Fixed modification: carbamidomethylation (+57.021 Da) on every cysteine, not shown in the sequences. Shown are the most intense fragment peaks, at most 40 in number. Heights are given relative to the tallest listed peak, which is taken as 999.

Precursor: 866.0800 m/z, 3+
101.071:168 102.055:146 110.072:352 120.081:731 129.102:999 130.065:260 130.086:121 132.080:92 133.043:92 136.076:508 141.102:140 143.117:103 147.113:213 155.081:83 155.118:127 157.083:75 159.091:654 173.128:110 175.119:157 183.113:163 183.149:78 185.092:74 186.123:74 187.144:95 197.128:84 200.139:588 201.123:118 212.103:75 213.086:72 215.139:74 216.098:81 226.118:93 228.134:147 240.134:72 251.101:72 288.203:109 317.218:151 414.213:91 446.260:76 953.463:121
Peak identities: imm. E (102.055), imm. F (120.081), y1-H2O (129.102), y1-NH3 (130.086), imm. C(cam) (133.043), y1 (147.113), imm. W (159.091), a2 (200.139), b2 (228.134), y3 (317.218), b3 (414.213), y4 (446.260)
First choice: NLWEANDRNETWLCFTVEGIK isolated at M+1 [tentative]; else NLWEANDRN(+0.98)ETWLCFTVEGIK [doubtful]; else NLWEAN(+0.98)DRNETWLCFTVEGIK [doubtful]
Protein match: DNA dC->dU-editing enzyme APOBEC-3C (APOBEC3C, Q9NRW3)
Location: 23-43
Observed mass: 2595.218 Da (M+1 peak)

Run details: The sample derives from Homo sapiens. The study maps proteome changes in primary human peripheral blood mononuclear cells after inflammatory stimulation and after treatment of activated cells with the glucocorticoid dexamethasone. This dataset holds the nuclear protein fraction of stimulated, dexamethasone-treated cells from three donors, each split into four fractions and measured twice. Sample conditions: material: peripheral blood mononuclear cells; treatment: inflammatory stimulation plus dexamethasone; extract: nuclear proteins; method: Q Exactive LC-MS/MS. Proteolysis was carried out with trypsin. These are HCD spectra.